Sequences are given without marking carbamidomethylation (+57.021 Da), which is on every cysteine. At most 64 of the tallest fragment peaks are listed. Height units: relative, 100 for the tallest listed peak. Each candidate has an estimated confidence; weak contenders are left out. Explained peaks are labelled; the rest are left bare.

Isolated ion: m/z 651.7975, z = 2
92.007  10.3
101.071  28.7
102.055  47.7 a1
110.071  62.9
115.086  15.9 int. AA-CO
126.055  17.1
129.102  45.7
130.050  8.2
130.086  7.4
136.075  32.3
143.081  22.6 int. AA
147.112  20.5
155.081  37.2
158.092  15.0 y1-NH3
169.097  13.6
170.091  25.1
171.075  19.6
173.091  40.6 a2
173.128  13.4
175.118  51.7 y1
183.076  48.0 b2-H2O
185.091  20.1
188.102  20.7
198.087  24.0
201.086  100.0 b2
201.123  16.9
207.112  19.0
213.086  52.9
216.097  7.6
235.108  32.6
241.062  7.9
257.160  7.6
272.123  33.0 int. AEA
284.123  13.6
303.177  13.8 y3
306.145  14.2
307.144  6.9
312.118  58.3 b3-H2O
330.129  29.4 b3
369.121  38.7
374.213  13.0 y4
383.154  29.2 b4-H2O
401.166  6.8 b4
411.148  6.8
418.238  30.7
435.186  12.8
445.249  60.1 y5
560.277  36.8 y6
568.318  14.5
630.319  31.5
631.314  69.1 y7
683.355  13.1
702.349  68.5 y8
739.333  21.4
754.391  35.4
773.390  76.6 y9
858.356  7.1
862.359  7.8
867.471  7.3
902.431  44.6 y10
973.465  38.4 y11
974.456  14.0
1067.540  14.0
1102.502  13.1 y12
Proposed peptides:
#1 EAEAEAAADAAAGR	high, 99%
PTMs: none | Elemental formula: C51H83N17O23 | Monoisotopic mass: 1301.5848 Da | Error: -3.3 ppm | Backbone bonds with an ion: 11 of 13 | Neutral mass: 1301.580 Da
Likely co-fragmented peptide: YAAEIAHNVSAR, 2+, precursor 651.33. Ions: b2 235.11, b3 306.15, b4 435.19, y6 683.36, y7 754.39

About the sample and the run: The material is from Phaeocystis antarctica. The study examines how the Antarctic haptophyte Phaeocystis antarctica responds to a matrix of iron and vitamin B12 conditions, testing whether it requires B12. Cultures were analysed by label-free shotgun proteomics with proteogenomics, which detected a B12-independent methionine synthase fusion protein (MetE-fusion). Digestion enzyme: trypsin. Instrument for these spectra: Q Exactive.